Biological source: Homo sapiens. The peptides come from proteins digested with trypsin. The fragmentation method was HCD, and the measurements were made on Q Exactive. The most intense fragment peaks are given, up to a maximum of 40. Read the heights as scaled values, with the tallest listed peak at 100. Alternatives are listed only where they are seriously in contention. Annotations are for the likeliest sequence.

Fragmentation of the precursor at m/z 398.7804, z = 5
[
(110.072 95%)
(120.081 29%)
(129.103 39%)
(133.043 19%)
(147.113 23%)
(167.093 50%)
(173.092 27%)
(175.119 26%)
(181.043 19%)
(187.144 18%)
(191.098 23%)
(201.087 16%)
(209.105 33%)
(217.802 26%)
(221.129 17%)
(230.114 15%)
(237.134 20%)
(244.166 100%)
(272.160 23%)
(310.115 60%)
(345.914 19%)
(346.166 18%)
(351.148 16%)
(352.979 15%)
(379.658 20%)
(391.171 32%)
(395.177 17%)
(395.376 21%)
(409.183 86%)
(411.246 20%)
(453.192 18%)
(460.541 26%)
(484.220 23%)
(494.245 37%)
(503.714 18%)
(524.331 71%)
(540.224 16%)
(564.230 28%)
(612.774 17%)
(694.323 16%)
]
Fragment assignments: y(1)+ +K = 147.113 | y(2)+ +P = 244.166 | y(4)+ +C[+57.0215]C[+57.0215] = 564.230 | y(5)++ +H = 351.148 | y(6)++ +G = 379.658 | y(7)++ +F = 453.192 | y(8)++ +T = 503.714 | y(11)+++ +HVH = 460.541 | y(12)+++ +A = 484.220 | b(2)+ +[+57.0215]-HD = 310.115 | b(3)+ +V = 409.183 | b(4)+ +M = 540.224 | y(1)-H2O+ = 129.103 | y(10)-H2O++ = 612.774 | b(3)-H2O+ = 391.171 | a(1)+ = 167.093 | p-H2O^5 = 395.177 | p-NH3^5 = 395.376 | AH internal = 209.105 | HV internal = 237.134 | Imm-H = 110.072 | Imm-F = 120.081 | Imm-C(cam) = 133.043
Peptide: [+57.0215]-HDVMAHVHTFGHC[+57.0215]C[+57.0215]PK (30%) / H[+57.0215]DVMAHVHTFGHC[+57.0215]C[+57.0215]PK (30%) / HD[+57.0215]VMAHVHTFGHC[+57.0215]C[+57.0215]PK (10%)
Neutral mass: 1988.866 Da